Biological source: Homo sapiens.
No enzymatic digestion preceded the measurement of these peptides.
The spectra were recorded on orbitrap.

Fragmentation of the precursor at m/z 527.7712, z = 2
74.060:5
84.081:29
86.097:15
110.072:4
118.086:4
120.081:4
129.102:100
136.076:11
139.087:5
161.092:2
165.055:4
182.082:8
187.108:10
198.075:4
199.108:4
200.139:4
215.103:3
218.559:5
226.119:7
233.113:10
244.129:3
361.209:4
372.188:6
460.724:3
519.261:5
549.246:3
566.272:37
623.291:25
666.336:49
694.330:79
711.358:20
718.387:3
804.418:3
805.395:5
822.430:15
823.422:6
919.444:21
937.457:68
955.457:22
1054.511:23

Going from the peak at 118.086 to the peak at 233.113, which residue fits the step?
That is a gap of 115.027, so it matches aspartate (D) (residue mass 115.027).

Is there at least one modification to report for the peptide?
No.

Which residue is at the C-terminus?
Valine (V).

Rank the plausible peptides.
* RFFDGAKDV, 0.99

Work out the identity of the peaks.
[(118.086, "y1"), (233.113, "y2"), (361.209, "y3"), (566.272, "b4"), (623.291, "b5"), (694.330, "b6"), (822.430, "b7"), (937.457, "b8"), (215.103, "y2-H2O"), (549.246, "b4-NH3"), (804.418, "b7-H2O"), (805.395, "b7-NH3"), (919.444, "b8-H2O"), (666.336, "a6"), (519.261, "p-NH3 2+"), (200.139, "int. AK"), (244.129, "int. KD"), (372.188, "int. DGAK"), (84.081, "imm. K-NH3"), (120.081, "imm. F")]

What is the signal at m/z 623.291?
m/z 623.291 is labelled b5, which refers to the first 5 residues (RFFDG), charge 1+.

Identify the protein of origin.
Zinc finger protein 217 (ZNF217, O75362), residues 559 to 567.

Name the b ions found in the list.
b4, b5, b6, b7 and b8.

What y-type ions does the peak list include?
y1, y2 and y3.